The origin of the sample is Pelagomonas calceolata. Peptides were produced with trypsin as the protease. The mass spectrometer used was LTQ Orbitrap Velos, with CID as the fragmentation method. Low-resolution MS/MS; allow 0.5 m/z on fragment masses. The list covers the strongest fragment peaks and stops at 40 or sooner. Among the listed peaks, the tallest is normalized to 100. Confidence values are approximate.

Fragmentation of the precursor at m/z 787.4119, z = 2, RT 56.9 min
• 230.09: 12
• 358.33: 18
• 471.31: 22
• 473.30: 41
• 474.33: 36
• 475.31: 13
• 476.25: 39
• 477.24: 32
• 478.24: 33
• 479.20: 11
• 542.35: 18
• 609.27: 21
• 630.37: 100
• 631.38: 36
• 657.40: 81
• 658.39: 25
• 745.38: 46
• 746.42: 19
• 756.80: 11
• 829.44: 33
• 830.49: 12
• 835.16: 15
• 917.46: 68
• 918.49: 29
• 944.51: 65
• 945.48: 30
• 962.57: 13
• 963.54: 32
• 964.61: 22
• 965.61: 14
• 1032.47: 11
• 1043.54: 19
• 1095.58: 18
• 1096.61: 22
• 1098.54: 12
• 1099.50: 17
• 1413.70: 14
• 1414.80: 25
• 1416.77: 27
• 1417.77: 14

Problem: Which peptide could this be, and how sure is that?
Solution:
1. [+229.1629]-GALADGDDVWIGR | 0.99

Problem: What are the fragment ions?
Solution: 630.37 is y5, 745.38 is y6, 917.46 is y8, 1032.47 is y9, 609.27 is y11++, 358.33 is b2, 471.31 is b3, 542.35 is b4, 657.40 is b5, 829.44 is b7, 944.51 is b8, 1043.54 is b9, 631.38 is y5 M+1, 658.39 is b5 M+1, 746.42 is y6 M+1, 830.49 is b7 M+1, 918.49 is y8 M+1, 945.48 is b8 M+1

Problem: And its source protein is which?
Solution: Calmodulin (PECAL_4P27440, A0A8J2SQT3), residues 12268 to 12280.